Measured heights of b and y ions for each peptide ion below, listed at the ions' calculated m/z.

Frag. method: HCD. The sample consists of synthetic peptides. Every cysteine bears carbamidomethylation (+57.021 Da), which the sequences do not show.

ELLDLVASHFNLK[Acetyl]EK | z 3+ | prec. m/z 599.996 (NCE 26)
    [147.113,200] "y1"
    [243.134,1300] "b2"
    [276.155,200] "y2"
    [356.218,100] "b3"
    [446.261,200] "y3"
    [471.245,100] "b4"
    [479.261,900] "y7^2"
    [522.777,1300] "y8^2"
    [558.296,5898] "y9^2"
    [607.830,6602] "y10^2"
    [664.372,5200] "y11^2"
    [673.388,400] "y5"
    [721.886,10000] "y12^2"
    [778.428,7100] "y13^2"
    [820.456,800] "y6"
    [834.970,300] "y14^2"
    [957.515,400] "y7"
    [1044.547,500] "y8"
    [1115.584,700] "y9"

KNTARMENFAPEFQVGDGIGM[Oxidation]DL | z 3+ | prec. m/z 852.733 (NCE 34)
    [132.102,3010] "y1"
    [247.129,7202] "y2"
    [394.164,4946] "y3"
    [451.186,4302] "y4"
    [473.232,2366] "b8^2"
    [546.766,4302] "b9^2"
    [564.270,1398] "y5"
    [571.331,538] "b5"
    [582.285,9248] "b10^2"
    [621.291,1290] "y6"
    [630.811,1613] "b11^2"
    [695.333,6558] "b12^2"
    [736.318,645] "y7"
    [768.867,3010] "b13^2"
    [793.340,1936] "y8"
    [831.414,1613] "b7"
    [832.896,6558] "b14^2"
    [882.430,1505] "b15^2"
    [892.408,860] "y9"
    [945.457,2473] "b8"
    [968.455,860] "b17^2"
    [996.965,1290] "b18^2"
    [1092.526,2581] "b9"
    [1163.563,10000] "b10"
    [1389.658,753] "b12"
    [1536.726,645] "b13"

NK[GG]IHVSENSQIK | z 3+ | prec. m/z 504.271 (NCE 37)
    [147.113,4800] "y1"
    [260.197,2300] "y2"
    [304.169,700] "b4^2"
    [357.188,1700] "b2"
    [388.255,500] "y3"
    [452.740,300] "y8^2"
    [470.272,900] "b3"
    [475.287,2400] "y4"
    [518.762,300] "b8^2"
    [521.270,4399] "y9^2"
    [577.812,1200] "y10^2"
    [589.330,3501] "y5"
    [607.331,1600] "b4"
    [698.881,1100] "y11^2"
    [718.373,2100] "y6"
    [805.405,10000] "y7"
    [904.473,6001] "y8"
    [1041.532,2700] "y9"
    [1154.616,400] "y10"

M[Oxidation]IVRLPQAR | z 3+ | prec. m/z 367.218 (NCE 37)
    [175.119,6602] "y1"
    [236.137,1500] "y4^2"
    [246.156,2300] "y2"
    [261.127,200] "b2"
    [292.679,200] "y5^2"
    [370.730,1700] "y6^2"
    [374.215,2400] "y3"
    [420.264,6099] "y7^2"
    [471.267,10000] "y4"
    [476.806,1200] "y8^2"
    [516.296,300] "b4"
    [584.352,3899] "y5"

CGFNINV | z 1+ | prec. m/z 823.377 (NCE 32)
    [218.059,4500] "b2"
    [232.129,1400] "y2"
    [365.128,9399] "b3"
    [479.171,10000] "b4"
    [592.255,4399] "b5"
    [706.298,700] "b6"

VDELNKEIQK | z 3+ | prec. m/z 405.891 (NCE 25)
    [147.113,600] "y1"
    [215.103,700] "b2"
    [275.171,200] "y2"
    [344.145,100] "b3"
    [380.222,300] "y6^2"
    [388.255,300] "y3"
    [436.764,1000] "y7^2"
    [501.285,2100] "y8^2"
    [517.298,300] "y4"
    [558.798,10000] "y9^2"
    [645.393,200] "y5"
    [759.436,400] "y6"
    [872.520,200] "y7"

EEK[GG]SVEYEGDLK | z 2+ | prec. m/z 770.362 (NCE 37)
    [147.113,6299] "y1"
    [260.197,10000] "y2"
    [375.224,1700] "y3"
    [432.245,6899] "y4"
    [501.230,3000] "b3"
    [561.288,4700] "y5"
    [724.351,7100] "y6"
    [853.394,7900] "y7"
    [952.462,5000] "y8"
    [1039.494,8999] "y9"
    [1281.632,800] "y10"

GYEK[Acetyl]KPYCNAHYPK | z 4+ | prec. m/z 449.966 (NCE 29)
    [147.113,3701] "y1"
    [221.092,3101] "b2"
    [244.166,7998] "y2"
    [272.648,500] "y4^2"
    [308.166,400] "y5^2"
    [407.229,3201] "y3"
    [426.541,1000] "y10^3"
    [445.203,1500] "y7^2"
    [483.243,4700] "y11^3"
    [526.257,2700] "y12^3"
    [526.735,1200] "y8^2"
    [544.288,2400] "y4"
    [575.261,10000] "y9^2"
    [615.325,1400] "y5"
    [639.308,4500] "y10^2"
    [729.368,1600] "y6"
    [889.398,1600] "y7"
    [1052.462,400] "y8"
    [1149.515,1000] "y9"

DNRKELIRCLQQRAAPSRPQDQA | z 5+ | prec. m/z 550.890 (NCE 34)
    [218.114,690] "y2"
    [230.077,690] "b2"
    [322.162,2759] "b5^2"
    [378.704,1035] "b6^2"
    [386.178,1035] "b3"
    [435.246,690] "b7^2"
    [476.258,1379] "b11^3"
    [513.296,2069] "b8^2"
    [514.273,2759] "b4"
    [518.944,345] "b12^3"
    [570.978,3103] "b13^3"
    [618.336,10000] "b15^3"
    [643.316,2069] "b5"
    [662.839,2413] "y12^2"
    [665.682,1379] "y17^3"
    [679.697,1379] "b17^3"
    [703.376,2759] "y18^3"
    [713.883,1035] "b11^2"
    [746.390,1724] "y19^3"